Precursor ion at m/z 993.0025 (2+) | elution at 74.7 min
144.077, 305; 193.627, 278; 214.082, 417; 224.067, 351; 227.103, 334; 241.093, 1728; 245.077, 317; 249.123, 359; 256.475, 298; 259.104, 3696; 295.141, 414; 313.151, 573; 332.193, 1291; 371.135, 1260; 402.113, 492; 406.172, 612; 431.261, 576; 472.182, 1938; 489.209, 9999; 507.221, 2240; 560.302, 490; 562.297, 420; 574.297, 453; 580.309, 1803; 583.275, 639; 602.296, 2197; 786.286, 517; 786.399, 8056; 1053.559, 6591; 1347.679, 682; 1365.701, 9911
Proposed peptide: [+57.0215]-NSFTIPSQPGIPEEVGAGK
Reliability: likely, 75%
Annotation:
332.193,y4
431.261,y5
560.302,y6
786.399,y8
1053.559,y11
1365.701,y14
259.104,b2
406.172,b3
507.221,b4
1347.679,y14-H2O
241.093,b2-H2O
489.209,b4-H2O
602.296,b5-H2O
144.077,a1
227.103,internal PE
249.123,internal FT
295.141,internal PSQ-H2O
313.151,internal PSQ
580.309,internal PSQPGI
583.275,internal PEEVGA

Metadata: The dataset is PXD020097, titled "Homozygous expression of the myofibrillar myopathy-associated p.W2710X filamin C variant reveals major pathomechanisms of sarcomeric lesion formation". The sample was prepared from Mus musculus. Sample conditions: material: soleus muscle fiber sarcoplasm, laser-microdissected; extract: tryptic digest. Peptides were generated by digestion with trypsin. Data acquired on Q Exactive.